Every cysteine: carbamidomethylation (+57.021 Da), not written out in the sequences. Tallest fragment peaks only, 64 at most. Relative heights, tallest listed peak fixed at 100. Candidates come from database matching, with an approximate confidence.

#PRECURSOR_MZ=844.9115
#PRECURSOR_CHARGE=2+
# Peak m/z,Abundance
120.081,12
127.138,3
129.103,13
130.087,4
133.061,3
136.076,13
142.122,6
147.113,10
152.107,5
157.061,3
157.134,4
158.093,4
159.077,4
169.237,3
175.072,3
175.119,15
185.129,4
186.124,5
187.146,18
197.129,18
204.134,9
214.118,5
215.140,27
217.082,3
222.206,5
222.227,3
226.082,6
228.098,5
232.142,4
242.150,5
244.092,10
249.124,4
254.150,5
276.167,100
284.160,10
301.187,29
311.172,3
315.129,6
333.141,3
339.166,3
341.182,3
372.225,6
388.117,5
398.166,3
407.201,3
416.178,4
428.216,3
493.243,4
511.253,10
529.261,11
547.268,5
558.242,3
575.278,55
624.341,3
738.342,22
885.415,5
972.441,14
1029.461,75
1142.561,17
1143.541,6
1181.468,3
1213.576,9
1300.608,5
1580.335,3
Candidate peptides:
  LTSSSALGSFYPSDTR, probability 99%
Modifications: none
Molecular formula: C73H113N19O27
Monoisotopic mass: 1687.8053 Da
Precursor error: +1.8 ppm
Share of listed intensity explained: 70%
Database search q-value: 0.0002
From protein: Stress-response A/B barrel domain-containing protein (SMACR_08946, A0A8S8ZPV9)
Residues: 32-47
Residues whose order the peaks leave open: L1-T2, P12-D14
Identified fragments: imm(F) (120.081); imm(Y) (136.076); SS-H2O internal (157.061); AL-CO internal (157.134); y1-NH3 (158.093); SA internal (159.077); SS internal (175.072); y1 (175.119); AL internal (185.129); a2 (187.146); b2-H2O (197.129); b2 (215.140); DT internal (217.082); ALG internal (242.150); y2 (276.167); b3-H2O (284.160); SSSA internal (333.141); b6-H2O (529.261); b6 (547.268); y5-NH3 (558.242); y5 (575.278); y6 (738.342); y7 (885.415); y8 (972.441); y9 (1029.461); y10 (1142.561); y11 (1213.576); y12 (1300.608)

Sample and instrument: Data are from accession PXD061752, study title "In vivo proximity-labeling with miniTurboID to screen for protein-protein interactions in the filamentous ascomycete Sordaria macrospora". The sample comes from Sordaria macrospora. Recorded for this sample: material: mycelium, biotin affinity-enriched proteins; medium: Biomalt maize medium. Proteolysis was carried out with trypsin. The measurements were made on Q Exactive HF. The software merged each recognised isotope cluster into one peak at charge 1.